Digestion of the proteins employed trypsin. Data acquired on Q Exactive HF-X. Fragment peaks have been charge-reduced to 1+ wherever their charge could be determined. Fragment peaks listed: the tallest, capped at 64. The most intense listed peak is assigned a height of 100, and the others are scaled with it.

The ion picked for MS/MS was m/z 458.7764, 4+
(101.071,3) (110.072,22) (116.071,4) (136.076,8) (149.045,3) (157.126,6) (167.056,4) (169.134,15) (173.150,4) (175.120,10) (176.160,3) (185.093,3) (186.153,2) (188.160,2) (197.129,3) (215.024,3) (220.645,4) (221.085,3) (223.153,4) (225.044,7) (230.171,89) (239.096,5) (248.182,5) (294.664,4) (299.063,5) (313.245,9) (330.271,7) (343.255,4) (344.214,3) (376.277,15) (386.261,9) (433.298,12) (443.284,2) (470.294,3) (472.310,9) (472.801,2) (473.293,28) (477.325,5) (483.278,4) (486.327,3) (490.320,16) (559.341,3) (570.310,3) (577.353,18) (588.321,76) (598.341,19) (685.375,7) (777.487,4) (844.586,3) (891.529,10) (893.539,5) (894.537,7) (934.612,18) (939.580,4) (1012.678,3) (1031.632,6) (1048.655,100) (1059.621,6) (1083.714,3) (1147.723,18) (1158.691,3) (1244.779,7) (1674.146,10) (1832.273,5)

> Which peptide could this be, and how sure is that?
1. DK(tmt)DPVNK(tmt)SGGK(tmt) - near certain, 99%

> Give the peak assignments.
  169.13 int. PV-28
  197.13 int. PV
  230.17 intact tag
  294.66 b3^2+
  376.28 y1
  433.30 y2
  472.31 y3-18
  473.29 b2
  490.32 y3
  559.34 y4-18
  570.31 b3-18
  577.35 y4
  588.32 b3
  685.38 b4
  934.61 y5
  1031.63 y6-17
  1048.66 y6
  1147.72 y7
  1244.78 y8